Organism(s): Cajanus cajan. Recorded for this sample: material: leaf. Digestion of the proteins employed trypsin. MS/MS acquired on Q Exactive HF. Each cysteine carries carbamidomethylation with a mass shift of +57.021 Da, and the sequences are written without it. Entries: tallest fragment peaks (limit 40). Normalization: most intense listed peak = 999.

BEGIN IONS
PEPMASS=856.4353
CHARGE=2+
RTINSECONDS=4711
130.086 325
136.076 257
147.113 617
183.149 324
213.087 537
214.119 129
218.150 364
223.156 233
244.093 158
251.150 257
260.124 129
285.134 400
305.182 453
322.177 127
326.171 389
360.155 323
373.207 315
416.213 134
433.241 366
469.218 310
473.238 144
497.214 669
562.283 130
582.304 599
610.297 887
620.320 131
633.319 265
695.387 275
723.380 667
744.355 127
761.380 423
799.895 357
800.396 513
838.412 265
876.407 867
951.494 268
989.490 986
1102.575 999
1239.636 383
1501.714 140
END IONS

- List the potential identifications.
  IPDFHLLDQAEQSAK 0.99

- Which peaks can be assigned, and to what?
  y1-17	130.086
y1	147.113
a2	183.149
internal-PD	213.087
y2	218.150
internal-HL-28	223.156
internal-DQ	244.093
internal-HL	251.150
internal-FH	285.134
y3	305.182
b3	326.171
internal-PDF	360.155
y4-17	416.213
y4	433.241
b4	473.238
internal-PDFH	497.214
y5	562.283
a5	582.304
b5	610.297
y11(2+)	620.320
y6	633.319
a6	695.387
b6	723.380
y7-17	744.355
y7	761.380
y14(2+)	799.895
y14(2+) iso1	800.396
y8	876.407
b8	951.494
y9	989.490
y10	1102.575
y11	1239.636

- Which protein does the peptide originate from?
  Ribonuclease (KK1_015148, A0A151SY48), residues 691 to 705.

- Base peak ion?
  The peak at m/z 1102.575 belongs to y10, i.e. the last 10 residues (LLDQAEQSAK), charge 1+.

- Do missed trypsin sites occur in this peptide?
  It has none.

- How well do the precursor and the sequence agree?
  Calc. m/z 856.4361, error -1.0 ppm.